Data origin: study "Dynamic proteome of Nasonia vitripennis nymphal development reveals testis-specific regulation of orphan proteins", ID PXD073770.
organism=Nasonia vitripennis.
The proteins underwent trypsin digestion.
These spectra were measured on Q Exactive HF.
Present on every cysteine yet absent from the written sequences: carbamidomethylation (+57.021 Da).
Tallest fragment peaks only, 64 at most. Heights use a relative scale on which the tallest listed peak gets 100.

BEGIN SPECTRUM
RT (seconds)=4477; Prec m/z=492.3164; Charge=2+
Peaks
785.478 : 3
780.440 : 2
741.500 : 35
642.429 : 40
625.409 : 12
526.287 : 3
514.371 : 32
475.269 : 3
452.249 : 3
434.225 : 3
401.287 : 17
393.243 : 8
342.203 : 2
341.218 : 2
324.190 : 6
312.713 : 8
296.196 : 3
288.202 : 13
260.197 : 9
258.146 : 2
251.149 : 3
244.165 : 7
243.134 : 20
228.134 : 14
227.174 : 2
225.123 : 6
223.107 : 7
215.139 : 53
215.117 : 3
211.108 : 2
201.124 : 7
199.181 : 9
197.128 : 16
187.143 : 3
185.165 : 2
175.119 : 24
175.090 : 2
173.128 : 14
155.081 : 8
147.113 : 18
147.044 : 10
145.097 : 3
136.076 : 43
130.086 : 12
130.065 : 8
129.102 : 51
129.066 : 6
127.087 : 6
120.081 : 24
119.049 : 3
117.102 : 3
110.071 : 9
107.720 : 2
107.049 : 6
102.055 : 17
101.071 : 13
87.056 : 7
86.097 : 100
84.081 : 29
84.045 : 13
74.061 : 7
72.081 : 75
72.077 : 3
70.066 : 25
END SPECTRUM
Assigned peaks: 72.081 imm V, 84.045 imm E-H2O, 86.097 imm L/I, 101.071 imm Q, 102.055 a1, 175.119 y1, 199.181 LL-CO internal, 215.139 a2, 225.123 b2-H2O, 227.174 LL internal, 228.134 VQ internal, 243.134 b2, 288.202 y2, 324.190 b3-H2O, 341.218 IVQ internal, 342.203 b3, 401.287 y3, 452.249 b4-H2O, 514.371 y4, 625.409 y5-NH3, 642.429 y5, 741.500 y6
Proposed sequence: EIVQLLLR (confident, 99%)
Elemental formula: C45H82N12O12
Share of listed intensity explained: 56%
Bonds covered: 6 of 7
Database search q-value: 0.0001
Protein's organism: Nasonia vitripennis
Neutral mass: 982.618 Da
Stretches of unproven order: E1-I2